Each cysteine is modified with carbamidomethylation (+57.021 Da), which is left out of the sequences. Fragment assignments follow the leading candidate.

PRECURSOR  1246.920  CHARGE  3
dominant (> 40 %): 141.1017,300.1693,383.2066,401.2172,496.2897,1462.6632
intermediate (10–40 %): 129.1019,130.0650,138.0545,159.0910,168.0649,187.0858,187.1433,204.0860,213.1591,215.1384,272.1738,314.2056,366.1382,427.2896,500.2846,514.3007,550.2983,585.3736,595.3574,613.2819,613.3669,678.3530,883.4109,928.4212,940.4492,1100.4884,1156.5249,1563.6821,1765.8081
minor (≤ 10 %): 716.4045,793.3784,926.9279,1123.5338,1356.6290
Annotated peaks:
y5: 550.30
y6 +Q: 678.35
y7 +D: 793.38
y8 +F: 940.45
y16: 1765.81
y16++: 883.41
y17++ +S: 926.93
y20++ +ICW: 1156.52
y24++: 1356.63
y26++ +PD: 1462.66
y28++ +SD: 1563.68
b2 +LW: 300.17
b3 +T: 401.22
b4 +L: 514.30
b5 +V: 613.37
y1-H2O: 129.10
b3-H2O: 383.21
b4-H2O: 496.29
b5-H2O: 595.36
a2: 272.17
a5: 585.37
internal TL-CO: 187.14
internal LV: 213.16
internal TL: 215.14
internal TLV: 314.21
internal WTLV: 500.28
internal PDTDAL: 613.28
immonium W: 159.09
Likeliest peptide: LWTLVSDPDTDALICWSPSGNSFHVFDQGQFAK, probability 90%
PTMs: only the fixed ones; Chemical formula: C170H244N42O52S; Monoisotopic mass: 3737.7460 Da; Share of listed intensity explained: 78%; Cleavages seen: 13 of 32; Neutral mass: 3737.738 Da; Order not shown by the fragments: L1-W2, S6-D7, P8-D9, T10-L13, I14-W16, P18-V25, G29-K33

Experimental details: The specimen is from Homo sapiens. Conditions of this sample: method: strong cation exchange fractionation; extract: strong cation exchange peptide fraction; fraction: SCX fraction X. Digestion of the proteins employed trypsin. Fragmentation by HCD.